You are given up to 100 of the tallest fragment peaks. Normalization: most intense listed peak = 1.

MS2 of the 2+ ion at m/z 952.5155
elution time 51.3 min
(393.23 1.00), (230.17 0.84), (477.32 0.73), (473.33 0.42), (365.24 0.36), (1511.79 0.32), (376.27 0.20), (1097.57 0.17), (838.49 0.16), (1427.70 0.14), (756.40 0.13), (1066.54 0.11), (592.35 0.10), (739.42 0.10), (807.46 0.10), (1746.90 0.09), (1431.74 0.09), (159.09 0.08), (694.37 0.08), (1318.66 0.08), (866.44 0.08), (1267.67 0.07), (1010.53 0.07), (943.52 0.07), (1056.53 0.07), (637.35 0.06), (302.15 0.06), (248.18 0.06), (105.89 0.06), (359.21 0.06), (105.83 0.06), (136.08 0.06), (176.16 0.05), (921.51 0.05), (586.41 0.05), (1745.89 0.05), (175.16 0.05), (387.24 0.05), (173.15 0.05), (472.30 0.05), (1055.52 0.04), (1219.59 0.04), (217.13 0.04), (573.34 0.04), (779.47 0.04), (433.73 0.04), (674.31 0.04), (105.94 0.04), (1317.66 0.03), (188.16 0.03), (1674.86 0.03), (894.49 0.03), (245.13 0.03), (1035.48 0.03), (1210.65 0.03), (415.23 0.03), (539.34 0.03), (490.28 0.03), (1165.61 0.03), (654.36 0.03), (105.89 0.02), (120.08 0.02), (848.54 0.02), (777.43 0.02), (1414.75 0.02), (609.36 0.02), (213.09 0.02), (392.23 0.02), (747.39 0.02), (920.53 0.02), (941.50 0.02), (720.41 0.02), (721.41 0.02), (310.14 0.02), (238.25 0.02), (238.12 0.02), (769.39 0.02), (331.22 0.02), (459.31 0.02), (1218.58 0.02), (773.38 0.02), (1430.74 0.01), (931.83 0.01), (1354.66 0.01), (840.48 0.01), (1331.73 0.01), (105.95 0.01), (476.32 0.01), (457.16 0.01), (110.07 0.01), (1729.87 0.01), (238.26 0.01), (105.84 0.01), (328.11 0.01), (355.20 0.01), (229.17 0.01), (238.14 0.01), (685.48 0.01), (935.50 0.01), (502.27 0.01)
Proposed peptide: (+229.16)-YPFGISGDVFDTK(+229.16) [secure]
Formula: C84[13C]8H136N16[15N]2O25
Theoretical neutral mass: 1903.0133 Da
Precursor error: +1.6 ppm
Matched intensity: 68%
Bonds covered: 11 of 12
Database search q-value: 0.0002
Peak identities: immonium F 120.08 | immonium Y 136.08 | PF-CO internal 217.13 | intact tag 230.17 | PF internal 245.13 | PFG internal 302.15 | a1 365.24 | y1 376.27 | b1 393.23 | PFGI internal 415.23 | y2-H2O 459.31 | y2 477.32 | b2 490.28 | PFGIS internal 502.27 | y3 592.35 | a3 609.36 | b3 637.35 | b4 694.37 | y4-H2O 721.41 | y4 739.42 | y12-H2O²⁺ 747.39 | y12²⁺ 756.40 | a5 779.47 | b5 807.46 | y5 838.49 | b6 894.49 | y6-H2O 935.50 | parent-H2O²⁺ 943.52 | y7 1010.53 | b8 1066.54 | y8 1097.57 | b9 1165.61 | y9 1210.65 | y10 1267.67 | y11 1414.75 | b11 1427.70 | y12 1511.79

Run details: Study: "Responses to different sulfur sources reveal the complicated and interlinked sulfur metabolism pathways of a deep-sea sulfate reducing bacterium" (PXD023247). The specimen is from Oceanidesulfovibrio marinus. Conditions of this sample: run type: fraction series; strain: CS1; material: cells. Protease for the digest: trypsin. Fragmentation was carried out by HCD, with Q Exactive Plus as the instrument.